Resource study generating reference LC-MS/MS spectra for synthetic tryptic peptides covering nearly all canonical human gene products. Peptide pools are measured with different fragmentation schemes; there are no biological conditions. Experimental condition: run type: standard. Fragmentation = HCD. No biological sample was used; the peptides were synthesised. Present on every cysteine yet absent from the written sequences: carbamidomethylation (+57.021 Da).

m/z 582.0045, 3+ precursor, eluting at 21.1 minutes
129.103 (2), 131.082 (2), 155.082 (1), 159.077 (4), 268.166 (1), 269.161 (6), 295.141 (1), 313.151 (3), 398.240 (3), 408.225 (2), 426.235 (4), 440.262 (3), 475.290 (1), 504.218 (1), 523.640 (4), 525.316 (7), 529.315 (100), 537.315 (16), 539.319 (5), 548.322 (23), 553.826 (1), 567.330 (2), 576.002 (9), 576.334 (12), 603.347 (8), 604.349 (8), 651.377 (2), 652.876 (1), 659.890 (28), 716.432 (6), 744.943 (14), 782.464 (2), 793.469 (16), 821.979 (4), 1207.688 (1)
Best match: TGPGILQQRQKPPAPR (prob. 99%)
Modified residues: none
Matched intensity: 94%
Bond coverage: 10 of 15
Observed mass: 1742.992 Da
Stretches of unproven order: Q10-K11, P13-R16
Fragment ions:
- 529.315: y(14)+++
- 659.890: y(11)++
- 548.322: y(15)+++
- 537.315: y(5)
- 793.469: y(7)
- 744.943: y(13)++
- 576.334: precursor-NH3+++
- 576.002: precursor-H2O+++
- 604.349: b(11)++
- 603.347: y(10)++
- 716.432: y(12)++
- 269.161: y(5)++
- 539.319: b(6)
- 821.979: y(15)++
- 159.077: b(2)
- 426.235: b(5)
- 398.240: a(5)
- 313.151: b(4)
- 440.262: y(4)
- 131.082: a(2)
- 651.377: y(11)-NH3++
- 408.225: b(5)-H2O
- 652.876: b(12)++
- 475.290: y(8)++
- 1207.688: b(11)
- 155.082: int. GP
- 268.166: int. PGI
- 295.141: b(4)-H2O